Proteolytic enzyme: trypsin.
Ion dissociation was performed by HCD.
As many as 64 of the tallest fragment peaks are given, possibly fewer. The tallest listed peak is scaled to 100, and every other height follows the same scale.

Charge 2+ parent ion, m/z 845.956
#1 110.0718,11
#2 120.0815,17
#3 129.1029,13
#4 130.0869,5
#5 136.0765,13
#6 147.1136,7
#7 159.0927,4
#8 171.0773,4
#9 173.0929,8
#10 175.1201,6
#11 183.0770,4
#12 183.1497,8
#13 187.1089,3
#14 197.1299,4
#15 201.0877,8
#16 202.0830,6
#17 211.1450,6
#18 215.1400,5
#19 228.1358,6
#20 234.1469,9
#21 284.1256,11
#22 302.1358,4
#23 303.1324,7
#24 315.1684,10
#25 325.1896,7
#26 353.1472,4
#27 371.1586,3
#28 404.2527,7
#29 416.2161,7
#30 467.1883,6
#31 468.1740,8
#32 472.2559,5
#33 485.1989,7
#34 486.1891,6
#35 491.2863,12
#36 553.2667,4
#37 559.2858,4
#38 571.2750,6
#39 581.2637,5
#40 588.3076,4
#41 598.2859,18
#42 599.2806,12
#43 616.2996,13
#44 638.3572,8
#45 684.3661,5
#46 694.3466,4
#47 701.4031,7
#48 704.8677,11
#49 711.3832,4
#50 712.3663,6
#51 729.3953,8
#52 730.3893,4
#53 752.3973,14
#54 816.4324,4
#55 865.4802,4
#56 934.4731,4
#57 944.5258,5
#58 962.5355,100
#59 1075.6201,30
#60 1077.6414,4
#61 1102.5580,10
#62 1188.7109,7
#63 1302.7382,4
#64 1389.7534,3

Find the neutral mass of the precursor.
Neutral mass: 1689.897 Da; formula: (m/z − 1.00728) × 2.

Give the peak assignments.
mz,ion
147.11,y1 +K
234.15,y2 +S
404.25,y4 +GL
491.29,y5 +S
638.36,y6 +F
752.40,y7 +N
865.48,y8 +I
962.54,y9 +P
1075.62,y10 +L
1188.71,y11 +L
1302.74,y12 +N
201.09,b2 +EA
302.14,b3 +T
616.30,b6 +SNL
129.10,y1-H2O
130.09,y1-NH3
944.53,y9-H2O
183.08,b2-H2O
284.13,b3-H2O
371.16,b4-H2O
485.20,b5-H2O
486.19,b5-NH3
598.29,b6-H2O
173.09,a2
183.15,internal LP-CO
202.08,internal SN
211.15,internal LP
228.14,internal NL
303.13,internal TSN
315.17,internal SNL
325.19,internal PIN
416.22,internal TSNL
472.26,internal PINF
120.08,imm. F

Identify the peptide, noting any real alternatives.
1) EATSNLLPINFSGLSK: 99%

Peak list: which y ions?
y1, y2, y4, y5, y6, y7, y8, y9, y10, y11 and y12.

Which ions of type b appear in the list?
b2, b3 and b6.

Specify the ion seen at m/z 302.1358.
m/z 302.1358 is b3: the first 3 residues (EAT), charge 1+.

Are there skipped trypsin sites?
Zero.